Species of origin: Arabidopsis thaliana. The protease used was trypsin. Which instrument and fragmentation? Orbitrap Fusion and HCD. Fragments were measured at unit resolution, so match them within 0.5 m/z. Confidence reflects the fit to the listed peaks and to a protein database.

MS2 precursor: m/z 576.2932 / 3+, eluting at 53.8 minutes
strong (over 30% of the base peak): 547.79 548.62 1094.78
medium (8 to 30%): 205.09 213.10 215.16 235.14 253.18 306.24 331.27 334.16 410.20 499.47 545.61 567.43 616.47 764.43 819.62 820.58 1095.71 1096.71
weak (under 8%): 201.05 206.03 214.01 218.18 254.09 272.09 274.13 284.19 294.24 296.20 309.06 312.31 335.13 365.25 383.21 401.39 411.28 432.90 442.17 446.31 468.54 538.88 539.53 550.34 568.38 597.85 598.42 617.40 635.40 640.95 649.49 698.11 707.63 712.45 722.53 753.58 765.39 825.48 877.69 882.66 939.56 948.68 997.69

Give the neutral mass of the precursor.
Mass (neutral) 1725.858 Da, computed as (m/z − 1.00728) × 3.

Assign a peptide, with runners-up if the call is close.
GFEISVPDEHAVDLAK (prob. 99%)

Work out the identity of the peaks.
205.09 -> b2+ | 218.18 -> y2+ | 306.24 -> a3+ | 331.27 -> y3+ | 334.16 -> b3+ | 446.31 -> y4+ | 499.47 -> y9++ | 545.61 -> y5+ | 547.79 -> y10++ | 598.42 -> y6-H2O+ | 616.47 -> y6+ | 617.40 -> y6+ iso1 | 640.95 -> y12++ | 712.45 -> b7-H2O+ | 753.58 -> y7+ | 882.66 -> y8+ | 997.69 -> y9+ | 1094.78 -> y10+ | 1095.71 -> y10+ iso1

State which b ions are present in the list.
b2 and b3.

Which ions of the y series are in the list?
y2, y3, y4, y5, y6, y7, y8, y9, y10 and y12.

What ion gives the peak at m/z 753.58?
At m/z 753.58: y7+, corresponding to the last 7 residues (HAVDLAK), charge 1+.

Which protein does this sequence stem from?
Aminomethyltransferase, mitochondrial (GDCST, O65396), residues 233 to 248 (not unique: other genes encoding it, 1).